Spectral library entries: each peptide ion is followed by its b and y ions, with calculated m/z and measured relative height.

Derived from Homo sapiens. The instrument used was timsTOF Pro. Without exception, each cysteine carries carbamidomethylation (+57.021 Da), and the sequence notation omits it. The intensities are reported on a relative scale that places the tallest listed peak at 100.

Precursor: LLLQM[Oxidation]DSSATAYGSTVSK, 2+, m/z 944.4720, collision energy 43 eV
```text
[340.26,42] (b3+)
[434.26,49] (y4+)
[468.32,59] (b4+)
[521.29,61] (y5+)
[578.31,58] (y6+)
[615.35,55] (b5+)
[741.38,67] (y7+)
[812.41,64] (y8+)
[817.41,100] (b7+)
[913.46,42] (y9+)
[975.48,63] (b9+)
[984.50,60] (y10+)
[1071.53,54] (y11+)
[1076.53,91] (b10+)
[1147.57,69] (b11+)
[1273.59,88] (y13+)
[1310.63,54] (b12+)
[1548.68,55] (y15+)
[1661.77,20] (y16+)
```

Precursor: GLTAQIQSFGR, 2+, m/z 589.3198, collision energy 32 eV
```text
[272.16,34] (b3+)
[379.21,53] (y3+)
[466.24,58] (y4+)
[584.34,23] (b6+)
[594.30,31] (y5+)
[707.38,100] (y6+)
[799.43,22] (b8+)
[835.44,45] (y7+)
[906.48,52] (y8+)
[1007.53,33] (y9+)
```

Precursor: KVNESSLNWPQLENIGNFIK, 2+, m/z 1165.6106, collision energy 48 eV
```text
[578.33,71] (y5+)
[645.32,82] (b6+)
[691.41,72] (y6+)
[758.40,57] (b7+)
[872.45,74] (b8+)
[1047.58,67] (y9+)
[1058.53,100] (b9+)
```

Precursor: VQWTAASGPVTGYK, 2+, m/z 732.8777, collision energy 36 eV
```text
[228.13,69] (b2+)
[414.21,38] (b3+)
[468.25,56] (y4+)
[664.37,34] (y6+)
[721.39,73] (y7+)
[744.37,100] (b7+)
[801.39,49] (b8+)
[808.42,57] (y8+)
[879.46,21] (y9+)
[950.49,49] (y10+)
[1051.54,63] (y11+)
[1237.62,10] (y12+)
```

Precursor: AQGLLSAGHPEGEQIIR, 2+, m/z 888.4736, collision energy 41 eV
```text
[288.20,63] (y2+)
[370.21,64] (b4+)
[483.29,59] (b5+)
[529.35,78] (y4+)
[570.32,72] (b6+)
[641.36,46] (b7+)
[715.41,94] (y6+)
[835.44,64] (b9+)
[941.51,46] (y8+)
[1078.56,70] (y9+)
[1118.56,100] (b12+)
[1135.59,54] (y10+)
[1247.60,33] (b13+)
[1293.65,68] (y12+)
[1601.83,71] (b16+)
```

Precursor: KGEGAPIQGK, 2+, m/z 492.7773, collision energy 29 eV
```text
[315.17,72] (b3+)
[332.19,46] (y3+)
[443.22,62] (b5+)
[445.28,16] (y4+)
[540.28,56] (b6+)
[542.33,44] (y5+)
[613.37,100] (y6+)
[653.36,90] (b7+)
[670.39,12] (y7+)
[781.42,59] (b8+)
[799.43,20] (y8+)
[838.44,22] (b9+)
[856.45,81] (y9+)
```

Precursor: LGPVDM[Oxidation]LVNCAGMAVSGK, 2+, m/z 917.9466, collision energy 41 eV
```text
[268.17,100] (b3+)
[291.17,73] (y3+)
[390.23,58] (y4+)
[461.27,71] (y5+)
[482.26,76] (b5+)
[592.31,72] (y6+)
[629.30,40] (b6+)
[649.33,20] (y7+)
[720.37,39] (y8+)
[742.38,72] (b7+)
[841.45,46] (b8+)
[880.40,49] (y9+)
[955.49,35] (b9+)
[994.44,7] (y10+)
[1093.51,61] (y11+)
[1115.52,77] (b10+)
[1186.56,67] (b11+)
[1206.60,47] (y12+)
```

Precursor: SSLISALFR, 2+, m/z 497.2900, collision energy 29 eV
```text
[288.16,68] (b3+)
[322.19,51] (y2+)
[401.24,100] (b4+)
[506.31,72] (y4+)
[593.34,97] (y5+)
[706.42,79] (y6+)
[819.51,10] (y7+)
```

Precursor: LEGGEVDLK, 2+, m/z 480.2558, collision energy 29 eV
```text
[300.16,31] (b3+)
[375.22,100] (y3+)
[474.29,25] (y4+)
[486.22,32] (b5+)
[603.33,27] (y5+)
[660.36,27] (y6+)
[717.38,87] (y7+)
[846.42,34] (y8+)
```

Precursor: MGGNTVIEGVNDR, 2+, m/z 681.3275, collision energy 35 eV
```text
[404.19,45] (y3+)
[461.18,59] (b5+)
[503.26,39] (y4+)
[560.25,38] (b6+)
[560.28,38] (y5+)
[673.33,100] (b7+)
[689.32,56] (y6+)
[802.38,33] (b8+)
[802.41,66] (y7+)
[901.47,54] (y8+)
[1002.52,51] (y9+)
[1173.59,15] (y11+)
[1230.61,35] (y12+)
```

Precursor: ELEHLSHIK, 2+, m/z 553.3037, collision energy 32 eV
```text
[243.13,50] (b2+)
[260.20,85] (y2+)
[372.18,74] (b3+)
[397.26,53] (y3+)
[484.29,100] (y4+)
[509.24,87] (b4+)
[597.37,58] (y5+)
[622.32,68] (b5+)
[709.35,52] (b6+)
[734.43,96] (y6+)
[846.41,41] (b7+)
[863.47,64] (y7+)
[959.49,52] (b8+)
[976.56,31] (y8+)
```

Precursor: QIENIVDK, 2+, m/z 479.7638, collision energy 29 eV
```text
[262.14,52] (y2+)
[361.21,35] (y3+)
[474.29,33] (y4+)
[485.24,3] (b4+)
[588.34,86] (y5+)
[598.32,100] (b5+)
[697.39,42] (b6+)
[717.38,21] (y6+)
[812.41,11] (b7+)
[830.46,29] (y7+)
```